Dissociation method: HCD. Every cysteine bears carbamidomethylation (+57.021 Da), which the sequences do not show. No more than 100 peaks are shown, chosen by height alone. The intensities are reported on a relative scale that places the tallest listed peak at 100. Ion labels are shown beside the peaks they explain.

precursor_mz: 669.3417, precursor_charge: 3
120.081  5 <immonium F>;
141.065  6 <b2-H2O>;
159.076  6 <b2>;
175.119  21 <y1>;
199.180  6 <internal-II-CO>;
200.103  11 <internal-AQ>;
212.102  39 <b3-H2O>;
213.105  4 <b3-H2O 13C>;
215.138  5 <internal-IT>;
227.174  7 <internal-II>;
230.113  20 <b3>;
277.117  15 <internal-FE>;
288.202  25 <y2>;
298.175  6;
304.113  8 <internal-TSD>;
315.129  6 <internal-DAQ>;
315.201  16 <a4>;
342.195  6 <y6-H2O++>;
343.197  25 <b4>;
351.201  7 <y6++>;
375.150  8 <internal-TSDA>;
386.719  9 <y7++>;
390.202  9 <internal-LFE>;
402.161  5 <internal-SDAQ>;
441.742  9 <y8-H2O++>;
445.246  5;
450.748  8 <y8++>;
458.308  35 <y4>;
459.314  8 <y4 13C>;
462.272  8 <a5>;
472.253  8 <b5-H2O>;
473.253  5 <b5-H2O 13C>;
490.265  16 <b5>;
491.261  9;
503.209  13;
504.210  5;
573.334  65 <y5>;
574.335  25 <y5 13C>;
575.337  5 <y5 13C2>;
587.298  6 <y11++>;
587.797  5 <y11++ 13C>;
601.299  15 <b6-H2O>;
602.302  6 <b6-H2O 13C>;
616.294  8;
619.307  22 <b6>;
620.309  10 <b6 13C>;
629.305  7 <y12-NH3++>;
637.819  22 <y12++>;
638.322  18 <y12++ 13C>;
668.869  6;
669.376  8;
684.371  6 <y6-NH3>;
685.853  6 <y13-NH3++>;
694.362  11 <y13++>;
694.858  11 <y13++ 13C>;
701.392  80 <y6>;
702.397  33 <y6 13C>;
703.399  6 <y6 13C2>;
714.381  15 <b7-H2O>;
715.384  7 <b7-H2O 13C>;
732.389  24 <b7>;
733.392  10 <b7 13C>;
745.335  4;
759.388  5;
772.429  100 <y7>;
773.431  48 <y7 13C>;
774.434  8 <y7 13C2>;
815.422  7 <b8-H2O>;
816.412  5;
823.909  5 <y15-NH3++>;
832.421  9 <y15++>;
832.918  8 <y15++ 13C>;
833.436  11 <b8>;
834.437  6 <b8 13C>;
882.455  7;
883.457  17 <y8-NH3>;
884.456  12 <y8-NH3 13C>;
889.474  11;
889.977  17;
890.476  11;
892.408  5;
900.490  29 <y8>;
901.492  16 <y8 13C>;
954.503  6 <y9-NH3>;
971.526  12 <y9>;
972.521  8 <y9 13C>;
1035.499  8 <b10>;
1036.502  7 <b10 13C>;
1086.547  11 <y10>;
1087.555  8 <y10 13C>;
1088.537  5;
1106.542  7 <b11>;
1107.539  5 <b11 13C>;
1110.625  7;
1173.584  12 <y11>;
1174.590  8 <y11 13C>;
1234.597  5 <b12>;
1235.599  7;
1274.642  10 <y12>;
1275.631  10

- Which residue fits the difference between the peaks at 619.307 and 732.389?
  The match is leucine or isoleucine (L/I): gap 113.082, residue mass 113.084.

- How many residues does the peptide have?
  Residues: 19.

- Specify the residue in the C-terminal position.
  Arginine (R).

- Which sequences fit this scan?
  #1 GTALFEITSDAQAQDGIIR (prob. 99%)